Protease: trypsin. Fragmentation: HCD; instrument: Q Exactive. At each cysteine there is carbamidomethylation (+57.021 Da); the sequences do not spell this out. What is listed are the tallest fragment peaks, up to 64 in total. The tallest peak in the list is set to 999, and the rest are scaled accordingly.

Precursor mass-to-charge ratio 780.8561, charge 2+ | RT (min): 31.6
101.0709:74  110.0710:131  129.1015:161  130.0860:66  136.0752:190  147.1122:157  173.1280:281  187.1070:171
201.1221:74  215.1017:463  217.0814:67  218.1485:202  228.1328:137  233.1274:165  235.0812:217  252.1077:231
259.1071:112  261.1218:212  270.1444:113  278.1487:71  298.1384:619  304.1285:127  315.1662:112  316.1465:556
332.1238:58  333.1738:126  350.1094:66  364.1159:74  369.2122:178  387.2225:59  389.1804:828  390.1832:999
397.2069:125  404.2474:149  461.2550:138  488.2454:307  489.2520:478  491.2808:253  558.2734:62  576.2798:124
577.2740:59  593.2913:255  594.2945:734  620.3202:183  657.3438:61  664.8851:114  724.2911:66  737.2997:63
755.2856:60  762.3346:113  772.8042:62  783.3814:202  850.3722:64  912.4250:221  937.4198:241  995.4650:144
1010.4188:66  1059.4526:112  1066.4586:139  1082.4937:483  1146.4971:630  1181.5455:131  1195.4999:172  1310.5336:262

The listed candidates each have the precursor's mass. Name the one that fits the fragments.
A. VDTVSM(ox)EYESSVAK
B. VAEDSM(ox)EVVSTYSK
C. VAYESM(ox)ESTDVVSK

A, peptide VDTVSM(ox)EYESSVAK.

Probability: 99%
Assignments:
* 129.1015 = y1-H2O
* 130.0860 = y1-NH3
* 136.0752 = imm. Y
* 147.1122 = y1
* 187.1070 = a2
* 201.1221 = y2-NH3
* 215.1017 = b2
* 218.1485 = y2
* 298.1384 = b3-H2O
* 316.1465 = b3
* 364.1159 = SM(ox)E internal
* 387.2225 = y4-NH3
* 397.2069 = b4-H2O
* 404.2474 = y4
* 491.2808 = y5
* 620.3202 = y6
* 783.3814 = y7
* 912.4250 = y8
* 995.4650 = y9-CH4SO
* 1059.4526 = y9
* 1082.4937 = y10-CH4SO
* 1146.4971 = y10